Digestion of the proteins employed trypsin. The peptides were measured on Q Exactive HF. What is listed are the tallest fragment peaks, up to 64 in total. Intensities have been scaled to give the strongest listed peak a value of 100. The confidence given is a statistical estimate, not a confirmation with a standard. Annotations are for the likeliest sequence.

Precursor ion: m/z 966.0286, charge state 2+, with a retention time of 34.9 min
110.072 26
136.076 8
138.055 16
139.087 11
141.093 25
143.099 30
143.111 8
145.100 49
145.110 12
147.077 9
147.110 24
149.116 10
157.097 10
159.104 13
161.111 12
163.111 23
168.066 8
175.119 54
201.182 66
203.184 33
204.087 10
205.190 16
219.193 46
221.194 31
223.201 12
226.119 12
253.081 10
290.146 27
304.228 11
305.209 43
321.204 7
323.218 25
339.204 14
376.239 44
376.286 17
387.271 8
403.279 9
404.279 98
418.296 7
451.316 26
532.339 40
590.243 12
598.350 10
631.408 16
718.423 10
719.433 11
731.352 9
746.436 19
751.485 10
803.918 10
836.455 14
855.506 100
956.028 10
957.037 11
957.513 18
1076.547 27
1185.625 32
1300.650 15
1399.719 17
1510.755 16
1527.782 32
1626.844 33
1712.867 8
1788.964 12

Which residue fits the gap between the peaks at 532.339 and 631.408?
A residue mass of 99.068, that of valine (V), matches the observed gap of 99.069.

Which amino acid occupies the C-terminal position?
Glutamine, Q.

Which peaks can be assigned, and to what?
147.08: y1; 598.35: y5; 855.51: y7; 1185.63: y10; 1300.65: y11; 1399.72: y12; 1527.78: y13; 404.28: b1; 532.34: b2; 631.41: b3; 746.44: b4; 1076.55: b7; 836.46: b12^2+; 1510.76: y13-NH3; 376.29: a1; 957.51: prec-NH3^2+; 339.20: internal-PIQ

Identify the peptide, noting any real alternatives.
[+304.2054]-VQVDNTDTRPIQLQ
Confidence: 99%
Runners-up: none close

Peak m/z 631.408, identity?
For m/z 631.408, the assignment is b3: the first 3 residues (VQV), charge 1+.

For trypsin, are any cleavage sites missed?
There are none.

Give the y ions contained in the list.
y1, y5, y7, y10, y11, y12 and y13.

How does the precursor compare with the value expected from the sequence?
m/z calculated: 966.0286. Resulting error: 0.0 ppm.